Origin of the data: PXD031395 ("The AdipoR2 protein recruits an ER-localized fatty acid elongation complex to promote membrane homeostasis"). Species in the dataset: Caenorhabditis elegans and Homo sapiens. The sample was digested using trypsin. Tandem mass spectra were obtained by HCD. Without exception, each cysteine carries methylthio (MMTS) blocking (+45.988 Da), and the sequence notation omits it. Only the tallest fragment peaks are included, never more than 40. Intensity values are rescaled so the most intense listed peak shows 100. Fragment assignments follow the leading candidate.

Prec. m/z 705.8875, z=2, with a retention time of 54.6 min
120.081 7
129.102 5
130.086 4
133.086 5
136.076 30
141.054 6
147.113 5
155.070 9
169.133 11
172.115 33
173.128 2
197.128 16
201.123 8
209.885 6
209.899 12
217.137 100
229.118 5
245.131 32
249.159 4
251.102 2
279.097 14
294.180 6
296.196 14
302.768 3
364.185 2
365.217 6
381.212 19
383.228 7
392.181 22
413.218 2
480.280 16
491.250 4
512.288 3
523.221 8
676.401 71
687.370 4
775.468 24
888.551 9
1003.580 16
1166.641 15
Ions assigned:
mz,ion
120.081,immonium F
129.102,y1-H2O
130.086,y1-NH3
136.076,immonium Y
147.113,y1
169.133,internal VP-CO
197.128,internal VP
201.123,internal DI-CO
217.137,a2
229.118,internal DI
245.131,b2
251.102,internal YD-CO
279.097,internal YD
294.180,y2
296.196,internal VPV
364.185,y3-NH3
381.212,y3
383.228,internal PVVS
392.181,internal LYD
480.280,y4
491.250,internal YDIV
523.221,b4
676.401,y6
775.468,y7
888.551,y8
1003.580,y9
1166.641,y10
Proposed sequence: MLYDIVPVVSFK
Reliability: 99%
Molecular formula: C68H107N13O17S | Share of listed intensity explained: 83% | Bond coverage: 9 of 11 | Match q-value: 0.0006 | Protein: Nucleotidyltransferase MB21D2 (MB21D2, Q8IYB1) | Measured neutral mass: 1409.760 Da | Order not shown by the fragments: M1-L2, P7-V8